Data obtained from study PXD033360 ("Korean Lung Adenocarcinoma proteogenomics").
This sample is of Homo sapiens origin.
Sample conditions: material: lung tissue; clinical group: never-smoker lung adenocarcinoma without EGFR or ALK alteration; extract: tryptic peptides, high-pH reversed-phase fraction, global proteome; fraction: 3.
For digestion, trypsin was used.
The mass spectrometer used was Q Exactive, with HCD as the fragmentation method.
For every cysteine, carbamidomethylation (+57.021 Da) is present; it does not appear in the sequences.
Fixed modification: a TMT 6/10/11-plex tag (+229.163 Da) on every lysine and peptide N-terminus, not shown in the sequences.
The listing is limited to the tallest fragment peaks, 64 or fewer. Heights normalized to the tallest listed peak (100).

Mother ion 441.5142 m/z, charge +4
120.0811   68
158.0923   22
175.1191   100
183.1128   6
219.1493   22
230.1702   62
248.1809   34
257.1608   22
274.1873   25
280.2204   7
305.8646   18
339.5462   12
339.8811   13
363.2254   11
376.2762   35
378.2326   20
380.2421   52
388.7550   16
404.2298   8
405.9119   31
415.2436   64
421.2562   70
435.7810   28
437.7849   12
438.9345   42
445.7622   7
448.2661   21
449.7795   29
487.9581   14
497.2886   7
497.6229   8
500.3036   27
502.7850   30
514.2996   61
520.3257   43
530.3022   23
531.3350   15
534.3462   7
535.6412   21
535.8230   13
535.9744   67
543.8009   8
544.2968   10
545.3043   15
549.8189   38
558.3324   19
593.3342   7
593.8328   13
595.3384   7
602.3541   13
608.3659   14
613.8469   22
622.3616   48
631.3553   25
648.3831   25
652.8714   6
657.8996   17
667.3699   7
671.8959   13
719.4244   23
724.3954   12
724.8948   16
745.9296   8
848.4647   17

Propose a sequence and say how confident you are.
KGDREAQVFVR
Chance of being right: 0.99

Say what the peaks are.
175.1191 y1 | 274.1873 y2 | 421.2562 y3 | 520.3257 y4 | 648.3831 y5 | 719.4244 y6 | 848.4647 y7 | 502.7850 y8++ | 380.2421 b3++ | 305.8646 b4+++ | 558.3324 b6++ | 622.3616 b7++ | 415.2436 b7+++ | 671.8959 b8++ | 448.2661 b8+++ | 497.2886 b9+++ | 158.0923 y1-NH3 | 257.1608 y2-NH3 | 404.2298 y3-NH3 | 631.3553 y5-NH3 | 449.7795 b4-NH3++ | 514.2996 b5-NH3++ | 549.8189 b6-NH3++ | 613.8469 b7-NH3++ | 120.0811 immonium F | 230.1702 tag ion | 497.6229 b9+++ isotope

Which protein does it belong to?
Protein unc-13 homolog D (UNC13D, Q70J99), residues 1062 to 1072.

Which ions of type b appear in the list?
b3, b4, b6, b7, b8 and b9.

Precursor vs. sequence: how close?
By calculation the m/z is 441.5137, which means an error of +1.2 ppm.

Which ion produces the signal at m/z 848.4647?
m/z 848.4647 = y7; the last 7 residues (EAQVFVR), charge 1+.